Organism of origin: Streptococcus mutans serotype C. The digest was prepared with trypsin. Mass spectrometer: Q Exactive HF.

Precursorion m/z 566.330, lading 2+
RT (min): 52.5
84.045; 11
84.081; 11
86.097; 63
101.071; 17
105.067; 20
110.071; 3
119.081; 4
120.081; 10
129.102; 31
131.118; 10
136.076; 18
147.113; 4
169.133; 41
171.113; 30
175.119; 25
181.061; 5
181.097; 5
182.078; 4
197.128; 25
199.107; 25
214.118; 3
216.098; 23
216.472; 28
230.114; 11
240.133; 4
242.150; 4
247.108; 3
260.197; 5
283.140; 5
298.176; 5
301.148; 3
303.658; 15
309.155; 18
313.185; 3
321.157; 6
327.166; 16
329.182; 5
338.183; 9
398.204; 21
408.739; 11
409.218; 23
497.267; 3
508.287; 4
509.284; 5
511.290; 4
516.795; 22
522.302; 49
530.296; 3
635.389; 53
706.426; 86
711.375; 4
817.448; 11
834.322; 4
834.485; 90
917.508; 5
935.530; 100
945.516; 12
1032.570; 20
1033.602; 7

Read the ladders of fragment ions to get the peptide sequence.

Precursor m/z 566.330 at 2+ works out to 1130.645 Da neutral mass.

y series, read from the C-terminus, starting from water plus a proton (19.018):
y1 175.119: +156.101 = R
y2 338.183: +163.064 = Y
y3 409.218: +71.035 = A
y4 522.302: +113.084 = L/I
y5 635.389: +113.087 = L/I
y6 706.426: +71.037 = A
y7 834.485: +128.059 = Q
y8 935.530: +101.045 = T
Delta (MH+ - last y): 196.12 = maybe P + V; order not shown

Beginning at a proton (1.007), read the b ions from the N-terminus:
b2 197.128: +196.121 = maybe P + V; order not shown
b3 298.176: +101.048 = T
b5 497.267: +199.091 = maybe A + Q; order not shown

The steps fix [196.121 Da]TQALLAYR, where a mass stands for residues that they leave open. Read L as L or I.

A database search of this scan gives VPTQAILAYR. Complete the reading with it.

The gap of 196.121 is VP, calculated 196.121.
Calculated mass 1130.645 Da; observed 1130.645 Da.

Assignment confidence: confident
Assigned peaks: 84.045 Q-NH3 immonium; 86.097 L/I immonium; 101.071 Q immonium; 136.076 Y immonium; 169.133 a2; 171.113 int. PT-CO; 175.119 y1; 181.097 int. PT-H2O; 197.128 b2; 199.107 int. PT; 230.114 int. TQ; 283.140 int. TQA-H2O; 298.176 b3; 301.148 int. TQA; 309.155 int. PTQ-H2O; 313.185 int. QAI; 321.157 y2-NH3; 327.166 int. PTQ; 338.183 y2; 398.204 int. PTQA; 409.218 y3; 497.267 b5; 508.287 y9-NH3 2+; 511.290 int. PTQAI; 516.795 y9 2+; 522.302 y4; 635.389 y5; 706.426 y6; 817.448 y7-NH3; 834.485 y7; 935.530 y8